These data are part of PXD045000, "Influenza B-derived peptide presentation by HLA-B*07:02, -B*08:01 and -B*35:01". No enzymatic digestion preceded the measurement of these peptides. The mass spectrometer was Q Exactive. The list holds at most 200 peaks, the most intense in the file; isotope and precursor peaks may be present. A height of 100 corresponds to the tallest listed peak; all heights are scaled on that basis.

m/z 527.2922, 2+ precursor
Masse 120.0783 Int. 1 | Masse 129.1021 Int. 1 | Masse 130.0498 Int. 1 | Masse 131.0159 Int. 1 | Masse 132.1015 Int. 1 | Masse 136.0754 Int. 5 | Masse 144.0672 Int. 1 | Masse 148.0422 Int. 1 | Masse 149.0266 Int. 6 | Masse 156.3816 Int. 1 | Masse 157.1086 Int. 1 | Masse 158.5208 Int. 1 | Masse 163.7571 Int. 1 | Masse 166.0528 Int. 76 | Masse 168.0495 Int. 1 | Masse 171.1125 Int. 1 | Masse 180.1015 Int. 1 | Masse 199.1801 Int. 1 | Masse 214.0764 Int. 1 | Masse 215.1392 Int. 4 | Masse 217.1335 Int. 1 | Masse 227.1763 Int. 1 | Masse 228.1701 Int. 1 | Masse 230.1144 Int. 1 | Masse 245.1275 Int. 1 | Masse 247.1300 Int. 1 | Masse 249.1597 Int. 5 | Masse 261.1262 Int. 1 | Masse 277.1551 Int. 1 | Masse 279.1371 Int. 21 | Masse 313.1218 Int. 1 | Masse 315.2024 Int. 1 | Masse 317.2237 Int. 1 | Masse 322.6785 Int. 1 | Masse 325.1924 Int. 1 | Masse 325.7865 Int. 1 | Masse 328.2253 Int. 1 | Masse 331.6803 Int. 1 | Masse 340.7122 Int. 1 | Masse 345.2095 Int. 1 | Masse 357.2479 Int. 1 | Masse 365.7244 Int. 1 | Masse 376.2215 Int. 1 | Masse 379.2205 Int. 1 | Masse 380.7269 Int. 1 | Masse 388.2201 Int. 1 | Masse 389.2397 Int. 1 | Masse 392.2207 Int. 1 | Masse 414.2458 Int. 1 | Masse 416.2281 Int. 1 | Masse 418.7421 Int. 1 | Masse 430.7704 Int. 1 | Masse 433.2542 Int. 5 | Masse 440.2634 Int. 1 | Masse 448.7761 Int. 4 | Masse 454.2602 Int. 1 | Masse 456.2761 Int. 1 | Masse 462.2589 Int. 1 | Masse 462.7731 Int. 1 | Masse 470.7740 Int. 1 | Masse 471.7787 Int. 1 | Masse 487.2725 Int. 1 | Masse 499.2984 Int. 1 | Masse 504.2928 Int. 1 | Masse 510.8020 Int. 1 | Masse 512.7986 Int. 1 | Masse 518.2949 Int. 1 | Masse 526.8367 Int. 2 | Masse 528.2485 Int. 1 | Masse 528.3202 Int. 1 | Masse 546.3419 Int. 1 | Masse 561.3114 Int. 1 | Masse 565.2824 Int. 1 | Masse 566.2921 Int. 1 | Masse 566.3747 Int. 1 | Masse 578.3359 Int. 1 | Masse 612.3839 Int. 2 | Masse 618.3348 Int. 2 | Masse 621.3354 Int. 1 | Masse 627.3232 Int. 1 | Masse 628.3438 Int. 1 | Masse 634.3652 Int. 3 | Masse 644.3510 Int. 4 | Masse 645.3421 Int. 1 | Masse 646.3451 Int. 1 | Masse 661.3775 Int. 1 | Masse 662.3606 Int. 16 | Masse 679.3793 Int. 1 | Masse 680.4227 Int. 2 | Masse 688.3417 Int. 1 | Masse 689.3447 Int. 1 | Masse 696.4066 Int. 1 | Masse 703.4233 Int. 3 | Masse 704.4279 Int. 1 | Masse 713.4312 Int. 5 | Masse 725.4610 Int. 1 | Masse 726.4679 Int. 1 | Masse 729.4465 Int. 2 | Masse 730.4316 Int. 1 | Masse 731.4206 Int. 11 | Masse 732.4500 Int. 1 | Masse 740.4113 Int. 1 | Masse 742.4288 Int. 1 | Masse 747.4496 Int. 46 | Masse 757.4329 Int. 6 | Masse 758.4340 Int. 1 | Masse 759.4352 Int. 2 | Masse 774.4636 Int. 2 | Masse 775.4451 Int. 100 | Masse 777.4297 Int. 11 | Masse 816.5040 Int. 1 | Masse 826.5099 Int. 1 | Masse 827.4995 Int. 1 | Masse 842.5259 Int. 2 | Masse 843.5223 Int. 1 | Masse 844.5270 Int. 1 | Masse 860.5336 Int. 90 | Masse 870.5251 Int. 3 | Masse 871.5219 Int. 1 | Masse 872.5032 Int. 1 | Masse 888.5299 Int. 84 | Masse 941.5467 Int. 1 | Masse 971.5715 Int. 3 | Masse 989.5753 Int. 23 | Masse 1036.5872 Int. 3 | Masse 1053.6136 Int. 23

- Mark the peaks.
  166.05 → y1
279.14 → y2
392.22 → y3
777.43 → y7
277.16 → b2
433.25 → b3
504.29 → b4
561.31 → b5
662.36 → b6
331.68 → b6^2+
775.45 → b7
888.53 → b8
148.04 → y1-H2O
215.14 → y2-CH4SO
261.13 → y2-H2O
328.23 → y3-CH4SO
713.43 → y7-CH4SO
826.51 → y8-CH4SO
872.50 → y8-H2O
416.23 → b3-NH3
644.35 → b6-H2O
322.68 → b6-H2O^2+
757.43 → b7-H2O
379.22 → b7-H2O^2+
870.53 → b8-H2O
249.16 → a2
634.37 → a6
747.45 → a7
860.53 → a8
199.18 → internal LI-CO
227.18 → internal LI
230.11 → internal AGT
136.08 → imm Y
758.43 → b7-H2O isotope
871.52 → b8-H2O isotope

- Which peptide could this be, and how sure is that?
  1. YIRAGTLIM[Oxidation] (99%)

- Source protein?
  Ceramide synthase 2 (CERS2, Q96G23), residues 228 to 236.

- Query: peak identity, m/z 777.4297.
  The peak at m/z 777.4297 is y7: the last 7 residues (RAGTLIM), charge 1+.